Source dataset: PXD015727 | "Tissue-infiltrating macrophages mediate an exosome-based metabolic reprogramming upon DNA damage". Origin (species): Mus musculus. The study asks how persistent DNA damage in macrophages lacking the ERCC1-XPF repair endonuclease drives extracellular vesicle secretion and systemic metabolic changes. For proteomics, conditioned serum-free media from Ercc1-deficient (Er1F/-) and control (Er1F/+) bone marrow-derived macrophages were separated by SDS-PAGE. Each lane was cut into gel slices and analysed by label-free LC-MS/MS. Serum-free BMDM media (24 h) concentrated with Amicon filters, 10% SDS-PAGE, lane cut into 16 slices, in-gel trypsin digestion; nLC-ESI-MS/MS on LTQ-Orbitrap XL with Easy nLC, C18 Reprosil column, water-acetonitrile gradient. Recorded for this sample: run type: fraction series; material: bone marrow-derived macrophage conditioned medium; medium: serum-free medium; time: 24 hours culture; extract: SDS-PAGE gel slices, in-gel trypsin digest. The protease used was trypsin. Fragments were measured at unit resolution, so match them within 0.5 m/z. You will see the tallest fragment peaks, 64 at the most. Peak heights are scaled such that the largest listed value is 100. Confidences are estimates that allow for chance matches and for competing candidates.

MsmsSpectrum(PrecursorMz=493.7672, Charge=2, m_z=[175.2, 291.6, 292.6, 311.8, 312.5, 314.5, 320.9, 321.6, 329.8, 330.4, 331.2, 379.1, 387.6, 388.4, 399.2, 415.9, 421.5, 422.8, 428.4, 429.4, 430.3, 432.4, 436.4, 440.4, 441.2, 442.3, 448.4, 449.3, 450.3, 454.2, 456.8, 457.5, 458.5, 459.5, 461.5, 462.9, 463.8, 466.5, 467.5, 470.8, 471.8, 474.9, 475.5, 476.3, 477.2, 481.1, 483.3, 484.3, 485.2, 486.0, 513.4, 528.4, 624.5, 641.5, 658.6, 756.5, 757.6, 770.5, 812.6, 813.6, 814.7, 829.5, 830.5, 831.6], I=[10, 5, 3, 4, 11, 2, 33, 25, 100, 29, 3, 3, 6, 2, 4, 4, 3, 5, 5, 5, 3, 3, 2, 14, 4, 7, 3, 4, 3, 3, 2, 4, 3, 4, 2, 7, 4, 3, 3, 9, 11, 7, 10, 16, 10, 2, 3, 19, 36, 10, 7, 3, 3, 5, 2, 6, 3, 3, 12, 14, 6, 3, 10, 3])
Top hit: (cam)-VGDQAQRR
Certainty: fairly confident
Explained intensity: 45%
Bond coverage: 5 of 7
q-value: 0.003
Protein match: Actin-related protein 3 (Actr3, Q99JY9)
Taxon: Mus musculus
Observed mass: 985.520 Da
Assigned peaks:
175.2  y1+
331.2  y2+
459.5  y3+
329.8  y5++
830.5  y7+
528.4  b5+
812.6  b7+
442.3  y3-NH3+
513.4  y4-NH3+
641.5  y5-NH3+
756.5  y6-NH3+
813.6  y7-NH3+
440.4  b4-NH3+
485.2  p-H2O++
441.2  b4-NH3+ M+1
757.6  y6-NH3+ M+1
814.7  y7-NH3+ M+1
831.6  y7+ M+1